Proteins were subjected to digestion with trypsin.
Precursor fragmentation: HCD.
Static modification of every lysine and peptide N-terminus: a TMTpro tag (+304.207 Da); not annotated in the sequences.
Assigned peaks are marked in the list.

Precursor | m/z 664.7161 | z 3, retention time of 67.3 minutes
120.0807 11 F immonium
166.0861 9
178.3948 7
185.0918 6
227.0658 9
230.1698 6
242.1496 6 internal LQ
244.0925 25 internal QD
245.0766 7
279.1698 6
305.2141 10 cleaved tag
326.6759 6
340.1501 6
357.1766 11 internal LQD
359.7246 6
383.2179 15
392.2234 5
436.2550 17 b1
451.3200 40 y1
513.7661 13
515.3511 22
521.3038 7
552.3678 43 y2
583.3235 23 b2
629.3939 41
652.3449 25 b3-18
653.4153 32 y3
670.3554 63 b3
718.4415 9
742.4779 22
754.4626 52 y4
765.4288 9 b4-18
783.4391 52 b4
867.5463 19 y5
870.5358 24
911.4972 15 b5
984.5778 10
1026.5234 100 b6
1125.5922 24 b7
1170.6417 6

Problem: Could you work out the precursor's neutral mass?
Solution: The value is 1991.126 Da, the product of (m/z − 1.00728) and 3.

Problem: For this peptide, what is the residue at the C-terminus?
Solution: It is lysine (K).

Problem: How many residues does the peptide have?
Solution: 12 residues in total.

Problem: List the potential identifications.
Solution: MFSLQDVITTTK
Confidence in the match: near certain

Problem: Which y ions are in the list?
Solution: y1, y2, y3, y4 and y5.

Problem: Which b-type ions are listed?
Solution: b1, b2, b3, b4, b5, b6 and b7.

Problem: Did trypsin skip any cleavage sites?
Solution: No missed sites.

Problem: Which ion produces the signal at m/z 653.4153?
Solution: That peak, m/z 653.4153, is y3: the last 3 residues (TTK), charge 1+.